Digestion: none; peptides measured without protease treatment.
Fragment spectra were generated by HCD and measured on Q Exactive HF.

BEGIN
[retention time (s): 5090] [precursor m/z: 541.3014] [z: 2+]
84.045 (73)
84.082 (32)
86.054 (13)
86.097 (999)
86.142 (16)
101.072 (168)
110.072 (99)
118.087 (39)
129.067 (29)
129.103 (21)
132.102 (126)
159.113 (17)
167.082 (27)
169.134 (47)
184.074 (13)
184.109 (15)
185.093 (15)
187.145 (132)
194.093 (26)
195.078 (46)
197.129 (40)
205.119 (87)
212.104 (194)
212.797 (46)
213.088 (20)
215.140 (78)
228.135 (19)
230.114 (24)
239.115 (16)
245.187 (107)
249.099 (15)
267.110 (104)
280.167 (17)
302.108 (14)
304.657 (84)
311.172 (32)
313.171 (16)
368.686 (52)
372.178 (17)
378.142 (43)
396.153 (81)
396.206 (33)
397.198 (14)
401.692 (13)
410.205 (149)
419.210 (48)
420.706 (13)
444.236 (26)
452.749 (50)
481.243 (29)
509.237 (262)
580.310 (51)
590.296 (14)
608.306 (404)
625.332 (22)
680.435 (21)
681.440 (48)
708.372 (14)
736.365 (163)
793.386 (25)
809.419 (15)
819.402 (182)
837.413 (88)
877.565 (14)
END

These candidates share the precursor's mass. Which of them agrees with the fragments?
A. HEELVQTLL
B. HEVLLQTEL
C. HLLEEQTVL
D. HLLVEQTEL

The answer is A.

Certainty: firm
Assignments: imm E-H2O at 84.045, imm L/I at 86.097, imm Q at 101.072, imm H at 110.072, y1 at 132.102, internal TL-CO at 187.145, internal TL-H2O at 197.129, internal QT-H2O at 212.104, internal TL at 215.140, internal VQ at 228.135, internal QT at 230.114, a2 at 239.115, y2 at 245.187, b2-H2O at 249.099, b2 at 267.110, b5++ at 304.657, b6++ at 368.686, internal EEL at 372.178, b3-H2O at 378.142, b3 at 396.153, b7-H2O++ at 410.205, b7++ at 419.210, a4 at 481.243, b4 at 509.237, a5 at 580.310, b5-H2O at 590.296, b5 at 608.306, a6 at 708.372, b6 at 736.365, a7 at 809.419, b7-H2O at 819.402, b7 at 837.413